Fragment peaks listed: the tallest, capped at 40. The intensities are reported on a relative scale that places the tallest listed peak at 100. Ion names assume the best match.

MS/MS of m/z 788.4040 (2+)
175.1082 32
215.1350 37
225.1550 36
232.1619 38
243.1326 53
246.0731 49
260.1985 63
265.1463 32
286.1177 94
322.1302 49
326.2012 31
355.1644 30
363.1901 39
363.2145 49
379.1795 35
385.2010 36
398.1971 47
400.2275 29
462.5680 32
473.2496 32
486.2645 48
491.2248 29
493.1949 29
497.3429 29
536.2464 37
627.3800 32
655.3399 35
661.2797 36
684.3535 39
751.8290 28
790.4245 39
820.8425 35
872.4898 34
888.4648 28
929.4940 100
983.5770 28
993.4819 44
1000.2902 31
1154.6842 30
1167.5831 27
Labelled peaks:
* 929.4940 = y8
* 286.1177 = b3 +NGN
Candidates:
- NGNITFDEIVNIAR | long shot

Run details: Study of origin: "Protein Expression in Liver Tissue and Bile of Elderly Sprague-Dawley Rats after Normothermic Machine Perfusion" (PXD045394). The sample was prepared from Rattus norvegicus. Experimental condition: strain: Sprague-Dawley; material: liver tissue. Digestion protease: trypsin. Mass spectrometer used: impact II.